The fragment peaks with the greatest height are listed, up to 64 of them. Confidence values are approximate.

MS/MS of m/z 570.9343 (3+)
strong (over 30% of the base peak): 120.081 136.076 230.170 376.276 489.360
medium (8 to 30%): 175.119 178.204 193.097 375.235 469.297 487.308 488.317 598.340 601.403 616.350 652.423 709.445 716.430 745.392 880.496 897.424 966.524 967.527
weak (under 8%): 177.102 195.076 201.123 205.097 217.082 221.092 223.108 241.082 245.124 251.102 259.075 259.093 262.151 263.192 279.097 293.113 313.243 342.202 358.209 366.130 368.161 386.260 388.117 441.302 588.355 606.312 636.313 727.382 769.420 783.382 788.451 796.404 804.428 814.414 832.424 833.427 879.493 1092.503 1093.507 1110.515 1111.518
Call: FGYEEM(ox)DNGYLK(tmt) - confident
Chemical formula: C74[13C]4H112N15[15N]O25S; Calculated mass: 1709.7810 Da; Precursor error: +0.1 ppm; Bonds covered: 6 of 11; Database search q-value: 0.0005; Observed mass: 1709.781 Da
Ion assignments: 120.08 (Imm-F), 136.08 (Imm-Y), 177.10 (a2), 193.10 (internal-GY-CO), 205.10 (b2), 221.09 (internal-GY), 230.17 (intact tag), 241.08 (internal-EE-H2O), 259.09 (internal-EE), 293.11 (internal-YE), 368.16 (b3), 376.28 (y1), 489.36 (y2), 652.42 (y3), 709.45 (y4)

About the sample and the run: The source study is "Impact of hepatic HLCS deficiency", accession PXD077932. The sample originates from Mus musculus. The sample: run type: fraction series; material: liver; genotype: Hlcs floxed; time: 24 h fasted; tmt mix: eGFP-injected control and iCre-injected Hlcs liver knockout; fraction: 23. Protease: trypsin. MS/MS on Orbitrap Fusion Lumos, fragmentation by HCD.